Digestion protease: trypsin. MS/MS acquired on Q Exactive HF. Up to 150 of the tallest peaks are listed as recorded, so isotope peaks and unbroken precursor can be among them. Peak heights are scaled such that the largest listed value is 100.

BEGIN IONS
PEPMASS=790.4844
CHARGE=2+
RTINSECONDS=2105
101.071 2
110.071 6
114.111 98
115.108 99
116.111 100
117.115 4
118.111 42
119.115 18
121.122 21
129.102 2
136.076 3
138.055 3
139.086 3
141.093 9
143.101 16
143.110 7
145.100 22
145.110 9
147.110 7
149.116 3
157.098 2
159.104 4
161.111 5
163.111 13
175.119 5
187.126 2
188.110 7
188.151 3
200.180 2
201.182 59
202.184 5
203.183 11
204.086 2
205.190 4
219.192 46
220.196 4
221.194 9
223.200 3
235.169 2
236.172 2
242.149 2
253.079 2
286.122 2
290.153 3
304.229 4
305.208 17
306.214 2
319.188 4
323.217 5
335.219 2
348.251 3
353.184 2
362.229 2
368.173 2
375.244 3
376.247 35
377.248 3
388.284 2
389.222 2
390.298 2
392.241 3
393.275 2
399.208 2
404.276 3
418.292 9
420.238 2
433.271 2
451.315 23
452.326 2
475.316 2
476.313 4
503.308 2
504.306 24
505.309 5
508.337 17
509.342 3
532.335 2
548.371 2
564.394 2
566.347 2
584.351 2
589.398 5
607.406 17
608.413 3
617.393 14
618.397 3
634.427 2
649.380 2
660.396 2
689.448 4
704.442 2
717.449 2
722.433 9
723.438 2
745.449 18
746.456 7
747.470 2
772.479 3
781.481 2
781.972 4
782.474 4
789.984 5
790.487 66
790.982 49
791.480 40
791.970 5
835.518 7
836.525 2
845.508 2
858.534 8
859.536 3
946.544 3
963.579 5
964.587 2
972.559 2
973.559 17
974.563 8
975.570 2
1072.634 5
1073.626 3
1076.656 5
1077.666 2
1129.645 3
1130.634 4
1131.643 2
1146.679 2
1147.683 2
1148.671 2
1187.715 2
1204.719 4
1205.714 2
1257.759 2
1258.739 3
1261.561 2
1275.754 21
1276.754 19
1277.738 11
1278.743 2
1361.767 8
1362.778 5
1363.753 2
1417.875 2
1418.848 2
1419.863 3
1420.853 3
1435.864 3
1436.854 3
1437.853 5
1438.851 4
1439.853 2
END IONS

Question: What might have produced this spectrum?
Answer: (itraq8)-AQLQIDVGK(itraq8) (99%)

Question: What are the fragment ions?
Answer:
m/z 451.315: y1
m/z 508.337: y2
m/z 607.406: y3
m/z 722.433: y4
m/z 835.518: y5
m/z 963.579: y6
m/z 1076.656: y7
m/z 1204.719: y8
m/z 376.247: b1
m/z 504.306: b2
m/z 617.393: b3
m/z 745.449: b4
m/z 858.534: b5
m/z 973.559: b6
m/z 1072.634: b7
m/z 1129.645: b8
m/z 946.544: y6-NH3
m/z 348.251: a1
m/z 476.313: a2
m/z 589.398: a3
m/z 717.449: a4
m/z 781.481: p-H2O++
m/z 781.972: p-NH3++
m/z 790.487: p++
m/z 101.071: immonium Q
m/z 114.111: tag reporter
m/z 115.108: tag reporter
m/z 116.111: tag reporter
m/z 117.115: tag reporter
m/z 118.111: tag reporter
m/z 119.115: tag reporter
m/z 121.122: tag reporter
m/z 377.248: b1 M+1
m/z 505.309: b2 M+1
m/z 509.342: y2 M+1
m/z 608.413: y3 M+1
m/z 618.397: b3 M+1
m/z 723.438: y4 M+1
m/z 746.456: b4 M+1
m/z 782.474: p-NH3++ M+1
m/z 836.525: y5 M+1
m/z 859.536: b5 M+1
m/z 964.587: y6 M+1
m/z 974.563: b6 M+1
m/z 975.570: b6 M+2
m/z 1077.666: y7 M+1
m/z 1205.714: y8 M+1

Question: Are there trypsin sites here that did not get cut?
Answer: The peptide contains none.